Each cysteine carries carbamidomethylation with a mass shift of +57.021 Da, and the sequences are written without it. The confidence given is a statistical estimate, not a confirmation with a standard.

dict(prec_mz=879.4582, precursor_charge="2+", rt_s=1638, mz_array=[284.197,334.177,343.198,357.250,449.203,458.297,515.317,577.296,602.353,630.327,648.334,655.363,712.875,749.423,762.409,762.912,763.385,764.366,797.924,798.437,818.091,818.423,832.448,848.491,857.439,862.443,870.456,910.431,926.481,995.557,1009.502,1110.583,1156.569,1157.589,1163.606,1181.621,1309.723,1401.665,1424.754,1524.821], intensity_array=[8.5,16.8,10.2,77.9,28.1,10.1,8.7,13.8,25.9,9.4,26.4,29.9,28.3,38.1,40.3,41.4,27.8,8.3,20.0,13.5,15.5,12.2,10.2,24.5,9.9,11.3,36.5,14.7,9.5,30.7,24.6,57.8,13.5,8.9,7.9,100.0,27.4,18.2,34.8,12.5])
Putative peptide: YAVDKADFVFSGTPIK - near certain
Modifications: none | Calculated mass: 1756.9036 Da | Mass error: -1.0 ppm | Cleavages seen: 13 of 15 | Species: Myxococcus xanthus | Stretches of unproven order: P14-K16
Ion assignments: 334.177 -> b3 | 343.198 -> int VDK | 357.250 -> y3 | 449.203 -> b4 | 458.297 -> y4 | 515.317 -> y5 | 577.296 -> b5 | 602.353 -> y6 | 630.327 -> b6-18 | 648.334 -> b6 | 655.363 -> y12^2 | 712.875 -> y13^2 | 749.423 -> y7 | 762.409 -> y14^2 | 762.912 -> y14^2+i | 797.924 -> y15^2 | 848.491 -> y8 | 870.456 -> p-18^2 | 910.431 -> b8 | 995.557 -> y9 | 1009.502 -> b9 | 1110.583 -> y10 | 1156.569 -> b10 | 1163.606 -> y11-18 | 1181.621 -> y11 | 1309.723 -> y12 | 1401.665 -> b13 | 1424.754 -> y13

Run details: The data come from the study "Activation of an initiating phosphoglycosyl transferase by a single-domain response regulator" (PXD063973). The sample originates from Myxococcus xanthus DK 1622. Conditions of this sample: strain: DK1622 background; material: cells. Digestion was done with trypsin. The mass spectrometer used was Orbitrap Exploris 480, with HCD as the fragmentation method.